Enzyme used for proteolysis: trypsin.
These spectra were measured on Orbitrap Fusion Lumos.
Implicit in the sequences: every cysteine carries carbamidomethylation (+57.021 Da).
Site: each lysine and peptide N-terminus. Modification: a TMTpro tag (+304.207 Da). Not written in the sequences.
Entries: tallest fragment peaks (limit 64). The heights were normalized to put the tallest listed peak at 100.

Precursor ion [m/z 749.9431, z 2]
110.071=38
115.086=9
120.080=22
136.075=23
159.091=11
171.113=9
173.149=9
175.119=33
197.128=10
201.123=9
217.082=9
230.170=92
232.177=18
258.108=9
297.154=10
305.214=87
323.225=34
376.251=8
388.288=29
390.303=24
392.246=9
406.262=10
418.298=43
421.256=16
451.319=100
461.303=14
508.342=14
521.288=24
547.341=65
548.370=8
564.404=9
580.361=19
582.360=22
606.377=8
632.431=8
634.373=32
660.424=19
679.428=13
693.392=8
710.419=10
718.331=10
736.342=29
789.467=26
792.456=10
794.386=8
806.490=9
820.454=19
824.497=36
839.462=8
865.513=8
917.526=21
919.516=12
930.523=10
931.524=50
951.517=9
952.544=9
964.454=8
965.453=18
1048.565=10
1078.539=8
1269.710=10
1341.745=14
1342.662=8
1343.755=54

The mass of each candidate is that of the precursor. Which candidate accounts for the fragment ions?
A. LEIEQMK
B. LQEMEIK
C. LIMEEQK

It's A: LEIEQMK.

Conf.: high, 99%
Assignments:
305.214,intact tag
390.303,a1
418.298,b1
451.319,y1
547.341,b2
582.360,y2
632.431,a3
660.424,b3
693.392,y3-NH3
710.419,y3
789.467,b4
839.462,y4
917.526,b5
952.544,y5
1048.565,b6